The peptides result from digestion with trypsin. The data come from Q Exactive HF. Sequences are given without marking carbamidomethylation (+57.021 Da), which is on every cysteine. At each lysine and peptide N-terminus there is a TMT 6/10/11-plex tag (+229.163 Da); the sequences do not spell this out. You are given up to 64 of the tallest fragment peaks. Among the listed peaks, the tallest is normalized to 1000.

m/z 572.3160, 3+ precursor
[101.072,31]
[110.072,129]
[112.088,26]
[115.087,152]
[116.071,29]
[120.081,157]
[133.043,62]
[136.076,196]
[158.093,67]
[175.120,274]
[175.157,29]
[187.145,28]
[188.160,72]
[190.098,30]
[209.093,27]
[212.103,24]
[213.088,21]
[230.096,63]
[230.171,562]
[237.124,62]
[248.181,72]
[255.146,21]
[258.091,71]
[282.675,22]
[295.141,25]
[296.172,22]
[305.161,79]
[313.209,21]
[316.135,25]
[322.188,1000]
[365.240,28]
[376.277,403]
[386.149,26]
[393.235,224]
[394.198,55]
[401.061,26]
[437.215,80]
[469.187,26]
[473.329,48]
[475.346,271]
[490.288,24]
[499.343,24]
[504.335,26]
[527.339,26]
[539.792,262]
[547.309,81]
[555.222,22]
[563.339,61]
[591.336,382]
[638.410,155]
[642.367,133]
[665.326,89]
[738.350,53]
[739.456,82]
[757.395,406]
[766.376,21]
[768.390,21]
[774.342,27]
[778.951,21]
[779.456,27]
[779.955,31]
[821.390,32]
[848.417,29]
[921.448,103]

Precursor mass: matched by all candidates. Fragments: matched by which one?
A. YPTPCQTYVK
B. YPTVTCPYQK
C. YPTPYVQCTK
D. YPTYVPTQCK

YPTPCQTYVK, listed as A.

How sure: almost certain
Annotation: 376.277 y1, 475.346 y2, 638.410 y3, 739.456 y4, 393.235 b1, 490.288 b2, 591.336 b3, 848.417 b5, 365.240 a1, 563.339 a3, 386.149 internal-PCQ, 101.072 imm. Q, 133.043 imm. C(cam), 136.076 imm. Y, 230.171 intact tag